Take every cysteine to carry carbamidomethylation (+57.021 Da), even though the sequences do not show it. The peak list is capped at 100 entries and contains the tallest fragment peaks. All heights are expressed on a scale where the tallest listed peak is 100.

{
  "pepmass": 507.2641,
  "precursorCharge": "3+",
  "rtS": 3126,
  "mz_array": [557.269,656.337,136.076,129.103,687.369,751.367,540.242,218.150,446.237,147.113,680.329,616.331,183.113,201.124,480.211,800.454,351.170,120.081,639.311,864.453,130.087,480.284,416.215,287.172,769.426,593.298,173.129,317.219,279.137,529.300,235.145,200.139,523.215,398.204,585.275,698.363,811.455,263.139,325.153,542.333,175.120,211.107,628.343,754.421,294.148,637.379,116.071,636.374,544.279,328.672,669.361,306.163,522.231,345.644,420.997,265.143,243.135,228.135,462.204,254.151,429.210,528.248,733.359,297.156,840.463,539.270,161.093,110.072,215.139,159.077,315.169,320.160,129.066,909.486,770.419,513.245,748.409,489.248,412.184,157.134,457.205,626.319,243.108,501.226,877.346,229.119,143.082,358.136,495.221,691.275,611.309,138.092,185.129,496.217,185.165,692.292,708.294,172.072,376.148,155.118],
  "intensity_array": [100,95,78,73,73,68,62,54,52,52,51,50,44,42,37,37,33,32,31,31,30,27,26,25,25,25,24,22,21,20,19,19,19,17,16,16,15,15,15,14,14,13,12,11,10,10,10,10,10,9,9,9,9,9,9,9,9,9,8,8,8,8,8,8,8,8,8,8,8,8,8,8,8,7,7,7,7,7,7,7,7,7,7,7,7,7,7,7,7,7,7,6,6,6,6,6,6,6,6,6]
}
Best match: KADNQVLASLEGM(ox)K
Confidence in the match: 0.99
Competing matches: none in contention
Calculated monoisotopic mass: 1518.7712 Da | Mass error: -0.5 ppm | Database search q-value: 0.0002 | Order not shown by the fragments: K1-A2
Fragment ions: 129.103 (y(1)-H2O); 130.087 (y(1)-NH3); 147.113 (y(1)); 157.134 (int LA-CO); 159.077 (int AS); 173.129 (int SL-CO); 183.113 (b(2)-NH3); 185.129 (int LA); 200.139 (b(2)); 201.124 (int SL); 215.139 (int LE-CO); 228.135 (int QV); 243.108 (int NQ); 243.135 (int LE); 279.137 (b(5) 2+); 287.172 (a(3)); 294.148 (y(2)); 297.156 (y(5) 2+); 315.169 (b(3)); 320.160 (b(6)-NH3 2+); 328.672 (b(6) 2+); 351.170 (y(3)); 358.136 (int DNQ); 412.184 (b(4)-NH3); 416.215 (y(4)-CH4SO); 429.210 (b(4)); 457.205 (int DNQV); 462.204 (y(4)-H2O); 480.211 (y(4)); 529.300 (y(5)-CH4SO); 540.242 (b(5)-NH3); 557.269 (b(5)); 593.298 (y(5)); 616.331 (y(6)-CH4SO); 628.343 (a(6)); 639.311 (b(6)-NH3); 656.337 (b(6)); 680.329 (y(6)); 687.369 (y(7)-CH4SO); 733.359 (y(7)-H2O); 751.367 (y(7)); 769.426 (b(7)); 800.454 (y(8)-CH4SO); 840.463 (b(8)); 864.453 (y(8)); 909.486 (b(9)-H2O)

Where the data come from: Source species: Segatella baroniae B14. Experimental condition: strain: B14; material: cells; medium: M2-B. The protease here was trypsin. Which instrument and fragmentation? Q Exactive HF and HCD.